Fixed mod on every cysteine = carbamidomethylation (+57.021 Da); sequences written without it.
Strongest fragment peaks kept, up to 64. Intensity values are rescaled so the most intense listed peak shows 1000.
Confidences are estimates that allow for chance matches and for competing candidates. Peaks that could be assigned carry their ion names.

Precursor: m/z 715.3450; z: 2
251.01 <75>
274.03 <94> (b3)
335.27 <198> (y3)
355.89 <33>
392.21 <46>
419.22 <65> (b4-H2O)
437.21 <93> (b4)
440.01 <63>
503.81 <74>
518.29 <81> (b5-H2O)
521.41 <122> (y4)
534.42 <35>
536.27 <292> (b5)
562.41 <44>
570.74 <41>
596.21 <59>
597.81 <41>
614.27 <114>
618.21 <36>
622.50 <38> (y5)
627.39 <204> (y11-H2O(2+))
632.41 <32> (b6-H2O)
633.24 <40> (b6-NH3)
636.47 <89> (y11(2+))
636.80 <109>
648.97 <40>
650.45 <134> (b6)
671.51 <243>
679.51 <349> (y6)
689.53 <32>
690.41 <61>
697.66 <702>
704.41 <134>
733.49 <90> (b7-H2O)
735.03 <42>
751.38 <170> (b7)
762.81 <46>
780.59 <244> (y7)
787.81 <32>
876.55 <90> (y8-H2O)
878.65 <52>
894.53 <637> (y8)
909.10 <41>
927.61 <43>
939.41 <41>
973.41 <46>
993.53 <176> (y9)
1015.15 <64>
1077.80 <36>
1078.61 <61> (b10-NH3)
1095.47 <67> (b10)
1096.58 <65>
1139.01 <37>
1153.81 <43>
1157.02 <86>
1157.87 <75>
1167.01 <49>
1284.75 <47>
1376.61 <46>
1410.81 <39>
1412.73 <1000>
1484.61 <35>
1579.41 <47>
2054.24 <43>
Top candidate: SADYVNTGTWSTK, 0.99
Modified residues: none
Molecular formula: C62H92N16O23
Matched intensity: 45%
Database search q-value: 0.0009
Protein match: Phosphoserine aminotransferase (serC, A0A975BB75)
Organism: Desulfonema limicola
Precursor neutral mass: 1428.675 Da

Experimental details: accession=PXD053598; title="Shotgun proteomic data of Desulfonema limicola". Organism(s): Desulfonema limicola str. Jadebusen. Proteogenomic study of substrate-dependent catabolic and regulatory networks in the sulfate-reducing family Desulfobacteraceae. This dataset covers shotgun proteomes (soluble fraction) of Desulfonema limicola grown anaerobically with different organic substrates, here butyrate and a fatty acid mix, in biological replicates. Conditions of this sample: strain: Jadebusen; material: cells; extract: whole-cell urea/thiourea lysate, tryptic in-solution digest (shotgun). Protease for the digest: trypsin. The peptides were measured on Bruker Daltonics amaZon series. The fragment scans are low resolution (about ±0.5 m/z).